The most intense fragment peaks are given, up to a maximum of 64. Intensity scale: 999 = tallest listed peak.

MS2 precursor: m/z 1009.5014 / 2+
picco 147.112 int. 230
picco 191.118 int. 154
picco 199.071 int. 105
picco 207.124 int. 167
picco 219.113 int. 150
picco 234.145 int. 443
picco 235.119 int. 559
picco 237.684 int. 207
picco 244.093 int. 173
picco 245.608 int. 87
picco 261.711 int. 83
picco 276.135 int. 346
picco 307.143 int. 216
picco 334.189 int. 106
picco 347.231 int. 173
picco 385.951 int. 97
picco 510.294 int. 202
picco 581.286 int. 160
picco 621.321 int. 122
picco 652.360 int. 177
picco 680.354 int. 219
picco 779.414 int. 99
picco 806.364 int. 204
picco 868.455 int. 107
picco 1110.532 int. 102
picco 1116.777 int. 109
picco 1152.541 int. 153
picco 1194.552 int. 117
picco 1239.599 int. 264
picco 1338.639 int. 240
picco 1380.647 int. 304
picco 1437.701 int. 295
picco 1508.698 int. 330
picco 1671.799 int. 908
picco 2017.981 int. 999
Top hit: AFGAPHVVEDEIDQYLSK
Estimated probability: 99%
Modified residues: none
Chemical formula: C91H136N22O30
Calculated mass: 2016.9793 Da
Precursor error: +4.4 ppm
Explained intensity: 81%
Bonds covered: 13 of 17
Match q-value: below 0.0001
Source protein: Nuclear protein localization protein 4 homolog (Nploc4, Q9ES54)
Position in protein: 99-116
Protein's organism: Rattus norvegicus
Residues the ladder does not order: A1-F2, P5-H6, D10-E11, I12-D13
Annotation: y1 147.11; y2 234.15; y3 347.23; y4 510.29; y9 1110.53; y11 1338.64; y12 1437.70; y14 1671.80; b2 219.11; b3 276.14; b6 581.29; b7 680.35; b8 779.41; b11 1152.54; b13 1380.65; b14 1508.70; y5-NH3 621.32; a2 191.12; a7 652.36; precursor 2017.98; PH-CO internal 207.12; PH internal 235.12; DQ internal 244.09; PHV internal 334.19

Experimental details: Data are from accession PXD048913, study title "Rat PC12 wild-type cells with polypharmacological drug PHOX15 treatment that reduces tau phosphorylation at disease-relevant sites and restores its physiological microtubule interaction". The biological material was derived from Rattus norvegicus. The protease used was trypsin. Analysis was carried out on Q Exactive.